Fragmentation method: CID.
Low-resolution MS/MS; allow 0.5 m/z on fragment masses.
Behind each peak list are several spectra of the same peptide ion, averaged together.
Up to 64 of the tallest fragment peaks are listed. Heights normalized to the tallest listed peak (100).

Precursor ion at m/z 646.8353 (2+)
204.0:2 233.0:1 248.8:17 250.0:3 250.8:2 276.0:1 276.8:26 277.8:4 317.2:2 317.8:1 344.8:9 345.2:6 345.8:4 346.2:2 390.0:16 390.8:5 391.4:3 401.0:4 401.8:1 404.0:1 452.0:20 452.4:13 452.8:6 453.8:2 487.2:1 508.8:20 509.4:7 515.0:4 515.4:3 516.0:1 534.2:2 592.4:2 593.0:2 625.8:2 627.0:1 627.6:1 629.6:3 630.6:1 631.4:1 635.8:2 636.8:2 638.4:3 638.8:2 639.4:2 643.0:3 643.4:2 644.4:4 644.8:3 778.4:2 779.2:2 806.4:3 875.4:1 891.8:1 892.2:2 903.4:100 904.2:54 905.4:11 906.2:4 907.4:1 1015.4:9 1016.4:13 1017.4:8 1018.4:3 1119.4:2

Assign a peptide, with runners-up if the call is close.
YIIPYQNPER, probability 0.99

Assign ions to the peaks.
  903.4 y7
  276.8 b2
  452.0 y7^2+
  508.8 y8^2+
  248.8 a2
  390.0 b3
  1016.4 y8
  1017.4 y8 13C
  515.0 y4
  401.0 y3
  643.0 y5

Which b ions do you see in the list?
b2 and b3.